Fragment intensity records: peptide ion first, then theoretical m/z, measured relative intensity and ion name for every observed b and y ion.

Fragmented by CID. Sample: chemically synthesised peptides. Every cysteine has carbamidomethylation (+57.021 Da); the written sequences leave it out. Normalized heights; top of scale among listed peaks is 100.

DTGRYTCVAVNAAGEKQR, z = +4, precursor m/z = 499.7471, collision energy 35
144.429	1	y3(3+)
152.092	1	y2(2+)
175.119	2	y1
187.443	1	y4(3+)
206.450	1	y5(3+)
215.606	1	b4(2+)
216.140	1	y3(2+)
217.082	4	b2
230.129	1	y6(3+)
274.103	1	b3
291.823	1	y8(3+)
297.138	1	b5(2+)
303.178	1	y2
309.172	1	y5(2+)
324.846	2	y9(3+)
344.690	1	y6(2+)
347.661	3	b6(2+)
348.525	3	y10(3+)
380.209	2	y7(2+)
381.547	3	y11(3+)
427.677	10	b7(2+)
430.204	2	b4
431.272	1	y3
434.891	5	y12(3+)
468.574	14	y13(3+)
477.211	18	b8(2+)
512.729	10	b9(2+)
522.283	81	y10(2+)
560.315	2	y4
562.264	2	b10(2+)
571.817	30	y11(2+)
574.962	2	y15(3+)
593.268	3	b5
593.969	100	y16(3+)
607.956	2	b17(3+)
617.337	4	y5
619.285	1	b11(2+)
627.651	6	y17(3+)
651.833	10	y12(2+)
688.374	1	y6
690.322	1	b13(2+)
694.315	2	b6
702.357	1	y13(2+)
718.833	1	b14(2+)
759.411	1	y7
783.354	1	b15(2+)
783.888	1	y14(2+)
854.346	2	b7
873.454	1	y8
890.450	1	y16(2+)
911.431	1	b17(2+)
953.415	1	b8
972.522	1	y9
1024.452	1	b9
1043.559	1	y10
1123.520	1	b10
1302.658	1	y12
1379.637	1	b13
1566.769	1	y14

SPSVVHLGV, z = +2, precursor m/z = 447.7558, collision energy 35
175.108	7	y2
185.092	54	b2
213.129	2	y4(2+)
272.124	6	b3
288.192	12	y3
304.164	3	b6(2+)
312.197	1	y6(2+)
355.713	18	y7(2+)
360.706	10	b7(2+)
371.193	14	b4
389.216	26	b8(2+)
404.240	100	y8(2+)
425.251	35	y4
470.261	8	b5
524.319	85	y5
607.320	20	b6
623.388	22	y6
710.420	97	y7
720.404	13	b7
777.425	7	b8
807.472	1	y8

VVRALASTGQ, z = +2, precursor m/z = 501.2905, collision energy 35
147.076	9	y1
199.144	4	b2
204.098	26	y2
270.187	1	b5(2+)
305.146	26	y3
305.705	3	b6(2+)
349.221	1	b7(2+)
355.245	15	b3
392.178	59	y4
399.745	3	b8(2+)
402.222	1	y8(2+)
426.282	7	b4
428.256	7	b9(2+)
451.756	1	y9(2+)
463.215	48	y5
539.366	66	b5
576.299	5	y6
610.404	100	b6
647.336	14	y7
697.436	54	b7
798.483	62	b8
803.437	19	y8
855.505	65	b9
902.505	1	y9

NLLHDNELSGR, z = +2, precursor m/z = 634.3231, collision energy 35
228.134	9	b2
232.140	2	y2
297.156	1	b5(2+)
319.172	6	y3
338.175	1	y6(2+)
341.218	20	b3
354.177	1	b6(2+)
432.257	13	y4
464.218	78	y8(2+)
475.241	1	b8(2+)
478.277	13	b4
520.760	86	y9(2+)
547.267	1	b10(2+)
561.299	5	y5
577.302	14	y10(2+)
593.304	10	b5
675.342	24	y6
707.347	2	b6
790.369	58	y7
836.390	8	b7
927.428	100	y8
949.474	6	b8
1036.506	2	b9
1040.512	22	y9
1093.527	1	b10
1153.596	1	y10

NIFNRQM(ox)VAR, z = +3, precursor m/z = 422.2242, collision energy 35
173.116	1	y3(2+)
175.119	1	y1
228.134	8	b2
246.156	1	y2
310.663	1	y5(2+)
323.177	1	b5(2+)
345.224	1	y3
375.203	1	b3
388.713	1	y6(2+)
445.735	6	y7(2+)
460.724	1	b7(2+)
489.246	1	b4
492.260	1	y4
519.269	100	y8(2+)
545.777	1	b9(2+)
575.811	1	y9(2+)
620.318	1	y5
645.347	1	b5
773.405	1	b6

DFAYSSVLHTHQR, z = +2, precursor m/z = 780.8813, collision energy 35
263.103	10	b2
303.178	8	y2
334.140	18	b3
440.236	22	y3
445.751	3	y7(2+)
489.267	5	y8(2+)
497.203	8	b4
532.783	13	y9(2+)
541.284	59	y4
561.267	1	b10(2+)
584.235	7	b5
614.315	33	y10(2+)
629.796	1	b11(2+)
649.834	29	y11(2+)
671.267	6	b6
678.343	100	y5
693.826	2	b12(2+)
723.368	62	y12(2+)
770.336	6	b7
791.427	76	y6
883.420	8	b8
890.495	25	y7
977.528	39	y8
1020.479	29	b9
1064.560	58	y9
1121.526	20	b10
1227.623	15	y10
1258.585	11	b11
1298.660	5	y11
1386.644	10	b12

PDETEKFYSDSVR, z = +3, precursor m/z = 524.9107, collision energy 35
175.119	6	y1
181.113	2	y3(2+)
213.087	16	b2
238.627	1	y4(2+)
274.187	2	y2
282.143	3	y5(2+)
342.130	14	b3
350.661	1	b6(2+)
361.219	22	y3
363.674	4	y6(2+)
424.195	18	b7(2+)
437.209	9	y7(2+)
443.177	8	b4
476.246	22	y4
501.256	14	y8(2+)
505.727	22	b8(2+)
549.243	2	b9(2+)
563.278	68	y5
565.777	9	y9(2+)
572.220	15	b5
606.756	8	b10(2+)
616.301	31	y10(2+)
680.823	80	y11(2+)
699.807	1	b12(2+)
700.315	17	b6
726.342	50	y6
738.336	100	y12(2+)
847.383	8	b7
873.410	20	y7
1001.505	3	y8
1010.447	1	b8
1097.479	1	b9
1212.505	1	b10
1231.595	1	y10
1299.538	1	b11